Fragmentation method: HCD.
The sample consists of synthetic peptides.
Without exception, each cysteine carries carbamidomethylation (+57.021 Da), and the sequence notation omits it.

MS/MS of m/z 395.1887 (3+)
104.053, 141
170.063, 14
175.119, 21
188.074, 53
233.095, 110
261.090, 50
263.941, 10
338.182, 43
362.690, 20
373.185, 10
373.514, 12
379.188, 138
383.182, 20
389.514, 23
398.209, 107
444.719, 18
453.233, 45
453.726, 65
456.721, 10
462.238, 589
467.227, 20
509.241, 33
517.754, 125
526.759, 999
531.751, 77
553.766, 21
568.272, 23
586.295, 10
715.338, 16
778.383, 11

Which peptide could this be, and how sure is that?
MEQARTEYR
Posterior probability: 99%

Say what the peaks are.
ion	m/z
Imm-M	104.053
y1	175.119
a2	233.095
b2	261.090
y2	338.182
y5++	362.690
p-NH3+++	389.514
y6++	398.209
y7-H2O++	453.233
y7-NH3++	453.726
y7++	462.238
y3	467.227
y8-H2O++	517.754
y8++	526.759
y4	568.272
y6-NH3	778.383

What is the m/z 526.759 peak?
The peak at m/z 526.759 is assigned to y8++, which represents the last 8 residues (EQARTEYR), charge 2+.

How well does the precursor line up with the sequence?
Error -0.7 ppm vs. calculated m/z 395.1890.

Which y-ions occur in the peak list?
y1, y2, y3, y4, y5, y6, y7 and y8.